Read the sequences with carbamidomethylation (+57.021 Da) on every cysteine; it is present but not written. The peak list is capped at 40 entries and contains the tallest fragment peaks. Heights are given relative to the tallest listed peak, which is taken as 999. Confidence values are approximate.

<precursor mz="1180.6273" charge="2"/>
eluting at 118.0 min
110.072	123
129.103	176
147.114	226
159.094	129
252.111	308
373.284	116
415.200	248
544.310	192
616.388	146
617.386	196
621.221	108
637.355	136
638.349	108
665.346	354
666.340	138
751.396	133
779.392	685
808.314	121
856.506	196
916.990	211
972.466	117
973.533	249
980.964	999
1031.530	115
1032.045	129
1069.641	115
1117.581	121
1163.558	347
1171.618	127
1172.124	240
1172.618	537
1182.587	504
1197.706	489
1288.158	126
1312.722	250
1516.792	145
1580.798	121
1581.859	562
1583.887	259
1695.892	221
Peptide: WIDIHNPATN[+0.9840]EVIGRVPQATK
Confidence: 0.90
Formula: C105H166N30O32
Calculated mass: 2359.2284 Da
Mass error: +4.9 ppm
Intensity explained: 61%
Protein's organism: Homo sapiens
What each peak is: immonium H = 110.07, y1-H2O = 129.10, y1 = 147.11, immonium W = 159.09, HN internal = 252.11, b3 = 415.20, y5 = 544.31, b5 = 665.35, a6 = 751.40, b6 = 779.39, y8 = 856.51, y17 2+ = 916.99, y18 2+ = 973.53, b10 = 1163.56, parent-H2O 2+ = 1171.62, parent-NH3 2+ = 1172.12, parent-NH3 2+ iso1 = 1172.62, y11 = 1197.71, y12 = 1312.72, y15 = 1581.86, y16 = 1695.89

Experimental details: Sample from Homo sapiens. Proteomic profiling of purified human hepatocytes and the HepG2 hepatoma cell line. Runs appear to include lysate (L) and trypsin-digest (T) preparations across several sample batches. The proteins were cleaved with trypsin. Fragmentation technique: HCD.